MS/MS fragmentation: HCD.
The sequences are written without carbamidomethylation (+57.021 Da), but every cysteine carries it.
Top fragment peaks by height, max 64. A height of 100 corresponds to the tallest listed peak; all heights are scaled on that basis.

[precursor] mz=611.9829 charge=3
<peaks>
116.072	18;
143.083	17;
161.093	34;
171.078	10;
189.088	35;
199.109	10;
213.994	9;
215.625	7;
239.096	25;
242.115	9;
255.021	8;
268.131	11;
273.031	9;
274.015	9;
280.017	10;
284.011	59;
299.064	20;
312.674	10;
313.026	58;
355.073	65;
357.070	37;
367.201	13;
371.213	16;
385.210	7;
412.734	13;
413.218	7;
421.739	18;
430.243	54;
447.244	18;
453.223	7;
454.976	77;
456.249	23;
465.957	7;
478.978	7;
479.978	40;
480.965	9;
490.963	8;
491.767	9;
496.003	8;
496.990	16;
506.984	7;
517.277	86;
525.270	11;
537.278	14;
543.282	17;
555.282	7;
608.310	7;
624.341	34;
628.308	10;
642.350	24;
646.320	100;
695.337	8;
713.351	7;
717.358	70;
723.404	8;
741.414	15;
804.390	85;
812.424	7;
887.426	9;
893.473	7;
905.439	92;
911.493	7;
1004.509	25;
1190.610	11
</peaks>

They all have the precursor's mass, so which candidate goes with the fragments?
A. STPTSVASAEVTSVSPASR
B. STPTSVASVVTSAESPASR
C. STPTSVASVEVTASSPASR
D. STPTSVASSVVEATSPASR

(B)
Matched b and y ions by option: 5 for A, 11 for B, 6 for C and 5 for D.

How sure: 99%
Interpreted peaks:
ion	m/z
a2	161.093
b2-H2O	171.078
b2	189.088
internal-TP	199.109
y4++	215.625
b3-H2O	268.131
internal-PTSV	385.210
y4-NH3	413.218
y4	430.243
y9++	453.223
internal-PTSVA	456.249
y5	517.277
y11-H2O++	543.282
b6-H2O	555.282
y6-H2O	628.308
y6	646.320
b8-H2O	713.351
y7	717.358
y8	804.390
b9-H2O	812.424
y9-H2O	887.426
y9	905.439
b10-H2O	911.493
y10	1004.509
y12	1190.610